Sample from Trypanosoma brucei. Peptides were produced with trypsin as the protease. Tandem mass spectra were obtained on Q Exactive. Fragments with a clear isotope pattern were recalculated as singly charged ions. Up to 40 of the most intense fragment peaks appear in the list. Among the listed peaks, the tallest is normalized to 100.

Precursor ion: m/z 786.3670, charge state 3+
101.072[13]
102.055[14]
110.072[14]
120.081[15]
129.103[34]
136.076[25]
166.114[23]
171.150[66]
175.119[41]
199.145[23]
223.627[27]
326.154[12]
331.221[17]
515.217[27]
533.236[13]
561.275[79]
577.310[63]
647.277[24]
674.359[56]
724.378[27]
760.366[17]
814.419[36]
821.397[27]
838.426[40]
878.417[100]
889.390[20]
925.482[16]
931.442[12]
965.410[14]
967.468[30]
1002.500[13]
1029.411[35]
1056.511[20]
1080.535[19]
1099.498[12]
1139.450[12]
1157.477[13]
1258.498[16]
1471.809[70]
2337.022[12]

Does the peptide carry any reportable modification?
Yes, it is modified: trioxidation on C13 and oxidation on M15.

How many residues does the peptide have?
Length: 20 residues.

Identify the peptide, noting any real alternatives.
VVPGTNYNLEIQC[Trioxidation]GM[Oxidation]IDDRR (0.90)

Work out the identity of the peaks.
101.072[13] immonium Q
102.055[14] immonium E
110.072[14] ?
120.081[15] ?
129.103[34] ?
136.076[25] immonium Y
166.114[23] y2^2+
171.150[66] a2
175.119[41] y1
199.145[23] b2
223.627[27] y3^2+
326.154[12] ?
331.221[17] y2
515.217[27] ?
533.236[13] int. PGTNY
561.275[79] y4
577.310[63] ?
647.277[24] int. PGTNYN
674.359[56] y5
724.378[27] ?
760.366[17] ?
814.419[36] y7-CH4SO
821.397[27] y6
838.426[40] ?
878.417[100] y7
889.390[20] ?
925.482[16] ?
931.442[12] ?
965.410[14] y8-CH4SO
967.468[30] ?
1002.500[13] ?
1029.411[35] y8
1056.511[20] ?
1080.535[19] ?
1099.498[12] ?
1139.450[12] y9-H2O
1157.477[13] y9
1258.498[16] ?
1471.809[70] ?
2337.022[12] ?

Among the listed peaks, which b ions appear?
b2.

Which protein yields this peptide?
Sodium stibogluconate resistance protein (Tb07.27E10.660, Q57ZF5), residues 374 to 393.

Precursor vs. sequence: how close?
The deviation from the calculated m/z of 786.3669 is +0.2 ppm.

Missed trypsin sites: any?
1, C-terminal to R19.